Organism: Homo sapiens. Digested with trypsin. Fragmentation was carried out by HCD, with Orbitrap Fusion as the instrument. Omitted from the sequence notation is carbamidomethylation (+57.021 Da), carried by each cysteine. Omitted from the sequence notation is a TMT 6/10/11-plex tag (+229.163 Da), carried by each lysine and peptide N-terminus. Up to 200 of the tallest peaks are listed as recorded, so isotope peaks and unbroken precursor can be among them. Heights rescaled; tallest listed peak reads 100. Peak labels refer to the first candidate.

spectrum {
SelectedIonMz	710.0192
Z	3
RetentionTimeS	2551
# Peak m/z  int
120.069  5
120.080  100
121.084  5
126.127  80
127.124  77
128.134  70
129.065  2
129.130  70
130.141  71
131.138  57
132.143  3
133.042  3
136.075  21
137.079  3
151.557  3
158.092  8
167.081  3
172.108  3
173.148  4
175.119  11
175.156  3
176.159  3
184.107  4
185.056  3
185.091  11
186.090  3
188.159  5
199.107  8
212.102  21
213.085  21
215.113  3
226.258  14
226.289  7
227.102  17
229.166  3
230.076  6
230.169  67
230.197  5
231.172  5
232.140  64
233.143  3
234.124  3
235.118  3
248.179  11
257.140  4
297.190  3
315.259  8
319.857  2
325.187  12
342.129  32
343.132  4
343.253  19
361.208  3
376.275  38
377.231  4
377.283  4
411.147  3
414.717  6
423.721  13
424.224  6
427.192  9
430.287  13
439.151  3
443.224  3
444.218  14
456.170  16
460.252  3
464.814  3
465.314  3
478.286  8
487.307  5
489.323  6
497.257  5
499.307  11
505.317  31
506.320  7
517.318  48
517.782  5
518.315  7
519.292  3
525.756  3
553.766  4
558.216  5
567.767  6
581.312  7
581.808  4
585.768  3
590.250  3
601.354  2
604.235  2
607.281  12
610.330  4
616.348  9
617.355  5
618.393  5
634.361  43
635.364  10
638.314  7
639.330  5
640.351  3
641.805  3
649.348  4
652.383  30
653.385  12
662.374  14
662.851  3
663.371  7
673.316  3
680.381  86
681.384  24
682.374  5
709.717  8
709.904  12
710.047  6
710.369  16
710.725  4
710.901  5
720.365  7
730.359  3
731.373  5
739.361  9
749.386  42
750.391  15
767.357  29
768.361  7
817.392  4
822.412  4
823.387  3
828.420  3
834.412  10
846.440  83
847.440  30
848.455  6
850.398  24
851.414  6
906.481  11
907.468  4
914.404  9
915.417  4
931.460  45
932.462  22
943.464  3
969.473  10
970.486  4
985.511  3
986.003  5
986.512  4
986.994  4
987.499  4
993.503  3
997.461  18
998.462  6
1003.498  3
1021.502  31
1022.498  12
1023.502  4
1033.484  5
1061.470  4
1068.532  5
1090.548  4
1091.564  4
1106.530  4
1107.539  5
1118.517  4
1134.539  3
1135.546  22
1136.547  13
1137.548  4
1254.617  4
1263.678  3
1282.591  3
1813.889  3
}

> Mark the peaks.
y1	376.275
y2	505.317
y3	634.361
y4	749.386
y5	846.440
y5 2+	423.721
y6	993.503
y6 2+	497.257
b1	343.253
b2	430.287
b3	517.318
b4	680.381
b6	906.481
b7	1021.502
b8	1135.546
y2-H2O	487.307
y3-H2O	616.348
y4-H2O	731.373
y5-H2O 2+	414.717
b3-H2O	499.307
b4-H2O	662.374
b7-H2O	1003.498
b8-NH3	1118.517
a1	315.259
a3	489.323
a4	652.383
internal PD-CO	185.091
internal PE-CO	199.107
internal PD	213.085
internal PE	227.102
internal DN	230.076
internal PED	342.129
internal PEDN	456.170
Imm-F	120.080
Imm-Y	136.075
cleaved tag	230.169
tag reporter	126.127
tag reporter	127.124
tag reporter	128.134
tag reporter	129.130
tag reporter	130.141
tag reporter	131.138
Imm-F isotope	121.084
tag reporter isotope	132.143
Imm-Y isotope	137.079
cleaved tag isotope	231.172
internal PED isotope	343.132
y5 2+ isotope	424.224
y2 isotope	506.320
y3-H2O isotope	617.355
y3 isotope	635.364
a4 isotope	653.385
b4 isotope	681.384
y4 isotope	750.391
y5 isotope	847.440
b7 isotope	1022.498
b7 2nd isotope	1023.502
b8 isotope	1136.547
b8 2nd isotope	1137.548

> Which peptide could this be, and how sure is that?
ISSYPEDNFPDEEK (99%)

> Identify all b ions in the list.
b1, b2, b3, b4, b6, b7 and b8.

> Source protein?
Mitogen-activated protein kinase kinase kinase kinase 5 (MAP4K5, Q9Y4K4), residues 398 to 411.

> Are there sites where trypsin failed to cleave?
No site was missed.